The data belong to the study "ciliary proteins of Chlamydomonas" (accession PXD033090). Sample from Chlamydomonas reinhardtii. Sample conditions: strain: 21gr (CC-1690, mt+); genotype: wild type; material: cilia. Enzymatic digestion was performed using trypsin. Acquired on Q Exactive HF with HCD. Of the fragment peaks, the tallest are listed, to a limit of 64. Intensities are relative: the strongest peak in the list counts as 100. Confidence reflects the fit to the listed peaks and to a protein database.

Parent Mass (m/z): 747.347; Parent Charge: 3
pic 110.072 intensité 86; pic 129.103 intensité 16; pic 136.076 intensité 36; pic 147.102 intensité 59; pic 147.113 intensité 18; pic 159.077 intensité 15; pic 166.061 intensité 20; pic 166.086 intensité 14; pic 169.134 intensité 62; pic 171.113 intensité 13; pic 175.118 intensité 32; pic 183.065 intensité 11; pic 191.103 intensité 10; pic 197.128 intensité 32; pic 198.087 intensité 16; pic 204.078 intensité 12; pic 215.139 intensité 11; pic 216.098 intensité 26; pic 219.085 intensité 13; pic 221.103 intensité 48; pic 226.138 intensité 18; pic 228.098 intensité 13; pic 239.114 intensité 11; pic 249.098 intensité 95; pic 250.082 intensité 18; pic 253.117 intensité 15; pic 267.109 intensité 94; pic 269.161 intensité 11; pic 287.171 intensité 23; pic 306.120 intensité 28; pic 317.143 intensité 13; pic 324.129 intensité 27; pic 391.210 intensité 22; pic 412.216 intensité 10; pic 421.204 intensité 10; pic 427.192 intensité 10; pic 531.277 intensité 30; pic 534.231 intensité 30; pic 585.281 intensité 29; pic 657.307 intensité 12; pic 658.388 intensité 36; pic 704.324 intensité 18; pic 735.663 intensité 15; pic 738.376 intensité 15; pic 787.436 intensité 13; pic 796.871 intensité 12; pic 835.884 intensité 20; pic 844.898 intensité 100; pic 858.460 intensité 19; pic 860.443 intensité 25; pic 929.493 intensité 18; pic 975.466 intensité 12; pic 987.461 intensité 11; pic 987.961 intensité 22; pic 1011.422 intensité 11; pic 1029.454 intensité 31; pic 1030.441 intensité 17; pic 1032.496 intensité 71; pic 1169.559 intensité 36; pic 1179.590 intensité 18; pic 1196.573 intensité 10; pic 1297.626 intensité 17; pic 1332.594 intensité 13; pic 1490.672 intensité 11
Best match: EHGIDPTGTYHGDSDLQLER
Certainty: very high
Chemical formula: C94H142N28O36 | Calculated mass: 2239.0142 Da | Bond coverage: 11 of 19 | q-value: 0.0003 | Specificity: one end was not made by the enzyme
Ions assigned:
- y15^2, 844.898
- b2-18, 249.098
- b2, 267.109
- Imm-H, 110.072
- y9, 1032.496
- y10, 1169.559
- Imm-Y, 136.076
- y5, 658.388
- y1, 175.118
- b5-18, 534.231
- y10^2, 585.281
- b3-18, 306.120
- b3, 324.129
- y7, 860.443
- y18^2 13C, 987.961
- y15-18^2, 835.884
- y19^3, 704.324
- internal-TG, 159.077
- internal-GI, 171.113
- y8, 975.466
- a2, 239.114
- y13, 1490.672
- y18^2, 987.461